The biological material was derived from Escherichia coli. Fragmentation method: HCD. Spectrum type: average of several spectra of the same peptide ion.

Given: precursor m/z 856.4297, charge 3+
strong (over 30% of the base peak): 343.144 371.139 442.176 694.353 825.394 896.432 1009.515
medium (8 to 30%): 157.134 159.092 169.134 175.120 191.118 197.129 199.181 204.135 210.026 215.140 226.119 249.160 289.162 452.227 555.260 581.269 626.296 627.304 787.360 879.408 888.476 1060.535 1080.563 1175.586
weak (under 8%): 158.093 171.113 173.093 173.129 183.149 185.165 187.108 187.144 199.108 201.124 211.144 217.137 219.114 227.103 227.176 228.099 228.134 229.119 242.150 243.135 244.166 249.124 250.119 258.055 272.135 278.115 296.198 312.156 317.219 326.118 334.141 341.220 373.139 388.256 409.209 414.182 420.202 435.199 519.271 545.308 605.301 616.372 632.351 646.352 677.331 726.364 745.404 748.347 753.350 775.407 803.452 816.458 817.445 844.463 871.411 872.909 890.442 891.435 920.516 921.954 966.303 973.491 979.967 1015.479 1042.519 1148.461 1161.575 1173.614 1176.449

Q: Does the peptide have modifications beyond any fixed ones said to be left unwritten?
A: Affirmative: carbamidomethylation on C11.

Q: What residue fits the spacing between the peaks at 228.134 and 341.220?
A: Spacing 113.086 -> leucine or isoleucine (L/I), residue mass 113.084.

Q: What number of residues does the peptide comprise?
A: It contains 22 residues.

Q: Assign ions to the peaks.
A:
175.120	y1
289.162	y2
452.227	y3
581.269	y4
694.353	y5
825.394	y6
896.432	y7
1009.515	y8
228.134	b3
341.220	b4
158.093	y1-NH3
272.135	y2-NH3
435.199	y3-NH3
677.331	y5-NH3
879.408	y7-NH3
1161.575	y19-H2O²⁺

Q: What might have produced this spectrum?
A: GVALDPLDYRC[+57.0215]NLALAMLEYNR [confident]

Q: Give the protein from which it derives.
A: Uncharacterized protein YphG (yphG, P76585), residues 487 to 508.

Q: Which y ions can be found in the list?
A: y1, y2, y3, y4, y5, y6, y7 and y8.